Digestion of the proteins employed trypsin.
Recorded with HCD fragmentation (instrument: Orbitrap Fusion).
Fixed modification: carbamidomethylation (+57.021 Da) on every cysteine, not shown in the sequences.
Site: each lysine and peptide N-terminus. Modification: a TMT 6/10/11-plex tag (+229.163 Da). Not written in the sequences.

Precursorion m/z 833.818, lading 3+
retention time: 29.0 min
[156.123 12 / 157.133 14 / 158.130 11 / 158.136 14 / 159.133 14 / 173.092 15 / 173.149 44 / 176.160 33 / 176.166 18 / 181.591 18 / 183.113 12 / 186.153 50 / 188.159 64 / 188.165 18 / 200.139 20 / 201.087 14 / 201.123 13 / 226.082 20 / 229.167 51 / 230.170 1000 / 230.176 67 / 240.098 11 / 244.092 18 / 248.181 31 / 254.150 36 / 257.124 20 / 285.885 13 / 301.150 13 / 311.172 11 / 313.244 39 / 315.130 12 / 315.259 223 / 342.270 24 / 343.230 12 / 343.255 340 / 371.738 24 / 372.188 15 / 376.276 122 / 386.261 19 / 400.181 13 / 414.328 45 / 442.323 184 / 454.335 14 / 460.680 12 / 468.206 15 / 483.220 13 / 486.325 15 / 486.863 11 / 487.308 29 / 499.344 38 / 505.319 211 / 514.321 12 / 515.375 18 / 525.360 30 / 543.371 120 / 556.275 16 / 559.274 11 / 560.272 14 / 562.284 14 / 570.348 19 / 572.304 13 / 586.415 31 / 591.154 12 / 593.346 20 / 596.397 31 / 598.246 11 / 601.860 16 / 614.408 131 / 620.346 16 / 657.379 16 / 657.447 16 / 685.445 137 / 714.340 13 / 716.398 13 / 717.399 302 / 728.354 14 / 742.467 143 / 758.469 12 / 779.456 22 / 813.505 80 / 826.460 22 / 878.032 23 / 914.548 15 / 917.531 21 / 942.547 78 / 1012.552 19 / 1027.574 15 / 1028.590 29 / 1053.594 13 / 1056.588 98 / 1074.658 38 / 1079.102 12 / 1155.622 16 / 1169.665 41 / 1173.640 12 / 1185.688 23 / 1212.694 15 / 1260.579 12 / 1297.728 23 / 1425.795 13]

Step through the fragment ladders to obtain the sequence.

The precursor's neutral mass is 2498.432 Da, given m/z 833.818 and charge 3+.

Stepping through the y ions from the C-terminus, beginning from water plus a proton (19.018):
y1 376.276: +357.258 = K(+229.16)
y2 505.319: +129.043 = E
y3 620.346: +115.027 = D
y4 717.399: +97.053 = P
y5 1074.658: +357.259 = K(+229.16)
Delta mass, final y ion to intact peptide (MH+): 1424.78 = a gap of unknown composition

b fragments, read from the N-terminus, starting with one proton (1.007):
b1 343.255: +342.248 = L/I with the terminal +229.16
b2 442.323: +99.068 = V
b3 543.371: +101.048 = T
b4 614.408: +71.037 = A
b5 685.445: +71.037 = A
b6 742.467: +57.022 = G
b7 813.505: +71.038 = A
b8 942.547: +129.042 = E
b9 1056.588: +114.041 = N
b10 1169.665: +113.077 = L/I
b11 1297.728: +128.063 = Q
b12 1425.795: +128.067 = Q

Record: peptide IVTAAGAENIQQKPDEK, matched; mass 2498.431 Da, calculated. The ladders do not distinguish L from I.

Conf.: 0.99
Interpreted peaks: 230.170 = intact tag; 343.255 = b1; 717.399 = y4; 315.259 = a1; 505.319 = y2; 442.323 = b2; 742.467 = b6; 685.445 = b5; 614.408 = b4; 376.276 = y1; 543.371 = b3; 1056.588 = b9; 813.505 = b7; 942.547 = b8; 414.328 = a2; 1169.665 = b10; 1074.658 = y5; 596.397 = b4-18; 586.415 = a4; 525.360 = b3-18; 1028.590 = a9; 487.308 = y2-18; 1185.688 = y6-17; 1297.728 = b11; 779.456 = y9^2; 226.082 = internal EN-18; 593.346 = y6-17^2; 257.124 = internal QQ; 570.348 = internal KPD; 244.092 = internal EN; 515.375 = a3; 601.860 = y6^2; 657.379 = y7-17^2; 657.447 = a5; 620.346 = y3; 486.325 = internal QK; 173.092 = internal TA; 914.548 = a8; 201.087 = internal AE; 1053.594 = b16-18^2; 301.150 = internal TAAG; 1425.795 = b12; 201.123 = internal VT; 315.130 = internal AEN; 183.113 = internal VT-18; 1079.102 = y16^2